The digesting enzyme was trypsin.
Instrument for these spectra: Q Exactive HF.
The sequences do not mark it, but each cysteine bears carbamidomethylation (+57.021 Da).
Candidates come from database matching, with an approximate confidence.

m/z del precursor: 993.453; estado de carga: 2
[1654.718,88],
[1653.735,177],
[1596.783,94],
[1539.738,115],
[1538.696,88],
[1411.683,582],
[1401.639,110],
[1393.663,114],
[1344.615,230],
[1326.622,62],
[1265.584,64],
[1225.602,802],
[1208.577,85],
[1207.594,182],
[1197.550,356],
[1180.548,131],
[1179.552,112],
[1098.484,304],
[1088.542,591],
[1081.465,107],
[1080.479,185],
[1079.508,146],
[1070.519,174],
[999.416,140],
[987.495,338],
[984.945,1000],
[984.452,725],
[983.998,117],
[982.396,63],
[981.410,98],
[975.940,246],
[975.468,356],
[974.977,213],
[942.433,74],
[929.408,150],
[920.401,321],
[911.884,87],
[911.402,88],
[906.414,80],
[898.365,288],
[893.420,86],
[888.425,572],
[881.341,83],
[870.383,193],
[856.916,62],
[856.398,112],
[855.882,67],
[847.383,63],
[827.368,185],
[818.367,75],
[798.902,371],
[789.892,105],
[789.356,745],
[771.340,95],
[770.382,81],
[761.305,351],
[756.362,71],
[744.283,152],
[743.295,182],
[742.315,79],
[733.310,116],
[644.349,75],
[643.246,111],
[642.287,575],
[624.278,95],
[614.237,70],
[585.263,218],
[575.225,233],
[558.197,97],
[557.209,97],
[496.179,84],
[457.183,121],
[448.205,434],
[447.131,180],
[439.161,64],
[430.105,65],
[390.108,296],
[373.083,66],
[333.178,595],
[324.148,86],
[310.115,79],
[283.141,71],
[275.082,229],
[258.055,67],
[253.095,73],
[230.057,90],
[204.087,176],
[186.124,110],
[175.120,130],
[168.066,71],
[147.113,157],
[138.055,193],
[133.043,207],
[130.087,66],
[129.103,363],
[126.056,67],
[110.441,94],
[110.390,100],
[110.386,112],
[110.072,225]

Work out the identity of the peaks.
984.945 (precursor-17^2); 1225.602 (y11); 789.356 (y7); 984.452 (precursor-18^2); 333.178 (y3); 1088.542 (y10); 1411.683 (y12); 642.287 (y6); 888.425 (y8); 448.205 (y4); 798.902 (y14^2); 129.103 (y1-18); 1197.550 (b10); 761.305 (b6); 987.495 (y9); 920.401 (b16^2); 1098.484 (b9); 390.108 (b3); 898.365 (b7); 575.225 (b5); 1344.615 (b11); 275.082 (b2); 110.072 (imm H); 585.263 (y5); 133.043 (a1); 827.368 (b14^2); 1080.479 (b9-18); 1207.594 (y11-18); 743.295 (b6-18); 447.131 (b4); 1653.735 (b14); 147.113 (y1); 744.283 (b6-17); 999.416 (b8); 457.183 (int(FGHD)); 733.310 (a6); 1393.663 (y12-18); 1401.639 (b12); 186.124 (int(GK)); 1081.465 (b9-17); 789.892 (y14-18^2); 981.410 (b8-18); 558.197 (b5-17); 771.340 (y7-18); 624.278 (y6-18); 1538.696 (b13); 911.402 (b16-18^2); 911.884 (b16-17^2); 324.148 (int(WH)); 1208.577 (y11-17); 881.341 (b7-17); 310.115 (int(GHD)); 818.367 (b14-18^2); 253.095 (int(HD)); 855.882 (b15^2); 258.055 (b2-17); 373.083 (b3-17); 130.087 (y1-17); 430.105 (b4-17); 439.161 (int(HDGE))

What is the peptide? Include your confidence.
CNDGKWHTVVFGHDGEK (99%)